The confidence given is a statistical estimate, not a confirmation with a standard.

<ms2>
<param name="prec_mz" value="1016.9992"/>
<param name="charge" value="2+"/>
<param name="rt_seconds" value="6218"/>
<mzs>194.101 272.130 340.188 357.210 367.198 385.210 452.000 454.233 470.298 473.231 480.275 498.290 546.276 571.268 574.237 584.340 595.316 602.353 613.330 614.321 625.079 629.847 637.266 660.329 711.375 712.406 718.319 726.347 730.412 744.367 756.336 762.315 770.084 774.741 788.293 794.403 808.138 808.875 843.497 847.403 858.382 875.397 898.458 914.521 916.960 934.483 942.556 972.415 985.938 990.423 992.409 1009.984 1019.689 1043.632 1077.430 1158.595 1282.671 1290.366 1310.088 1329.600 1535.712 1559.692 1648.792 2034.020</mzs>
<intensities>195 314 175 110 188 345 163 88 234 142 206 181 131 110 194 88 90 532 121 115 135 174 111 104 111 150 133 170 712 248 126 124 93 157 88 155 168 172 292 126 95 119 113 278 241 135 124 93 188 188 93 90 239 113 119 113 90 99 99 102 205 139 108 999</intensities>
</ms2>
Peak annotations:
- y3-NH3, 357.210
- b4-H2O, 367.198
- b4, 385.210
- y4-NH3, 470.298
- b5-H2O, 480.275
- b5, 498.290
- y5-H2O, 584.340
- b6-H2O, 595.316
- y5, 602.353
- b6, 613.330
- y6-H2O, 712.406
- b7-H2O, 726.347
- y6, 730.412
- b7, 744.367
- y7, 843.497
- a8, 847.403
- b8, 875.397
- y8, 914.521
- y16 2+, 916.960
- b9-H2O, 972.415
- b9, 990.423
- y10, 1158.595
- y13, 1535.712
- y14, 1648.792
Rank 1: EAALIDMMDEAIQDLLNK
Confidence: 99%
Mods: none | Formula: C86H145N21O31S2 | Calculated mass: 2031.9857 Da | Cleavages seen: 11 of 17 | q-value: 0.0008 | Order not shown by the fragments: E1-A2, A3-L4, D14-K18

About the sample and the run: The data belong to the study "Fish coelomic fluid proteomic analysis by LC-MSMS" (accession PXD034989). Proteins were subjected to digestion with trypsin. The measurements were made on timsTOF Pro.